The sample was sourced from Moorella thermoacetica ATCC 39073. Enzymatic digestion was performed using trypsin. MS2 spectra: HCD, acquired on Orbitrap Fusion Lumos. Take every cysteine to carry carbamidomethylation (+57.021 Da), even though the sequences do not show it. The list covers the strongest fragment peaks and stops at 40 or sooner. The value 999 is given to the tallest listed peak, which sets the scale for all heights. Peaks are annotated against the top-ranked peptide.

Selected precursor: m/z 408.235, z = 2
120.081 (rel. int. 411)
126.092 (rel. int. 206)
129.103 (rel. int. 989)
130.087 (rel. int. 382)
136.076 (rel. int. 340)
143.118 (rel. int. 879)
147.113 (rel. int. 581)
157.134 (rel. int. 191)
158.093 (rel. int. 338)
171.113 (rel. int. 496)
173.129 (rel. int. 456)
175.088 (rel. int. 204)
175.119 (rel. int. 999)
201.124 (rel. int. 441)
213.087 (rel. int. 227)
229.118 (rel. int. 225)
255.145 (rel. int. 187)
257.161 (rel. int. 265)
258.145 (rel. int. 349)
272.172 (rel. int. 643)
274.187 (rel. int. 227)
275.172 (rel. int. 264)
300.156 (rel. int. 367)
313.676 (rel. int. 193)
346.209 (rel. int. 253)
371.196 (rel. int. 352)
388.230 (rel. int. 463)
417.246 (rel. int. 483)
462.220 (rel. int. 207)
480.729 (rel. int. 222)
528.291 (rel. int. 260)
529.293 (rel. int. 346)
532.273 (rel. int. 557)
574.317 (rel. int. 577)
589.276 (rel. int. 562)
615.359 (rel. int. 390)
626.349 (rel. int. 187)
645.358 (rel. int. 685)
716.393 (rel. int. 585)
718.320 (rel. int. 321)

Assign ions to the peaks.
y1-H2O (129.10), y1-NH3 (130.09), a2 (143.12), y1 (147.11), b2 (171.11), y2-H2O (257.16), y2-NH3 (258.15), y2 (275.17), internal ALD (300.16), y3 (346.21), y4 (417.25), y5 (532.27), y6 (645.36), y7 (716.39)

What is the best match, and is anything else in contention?
VALDAAQK, 99%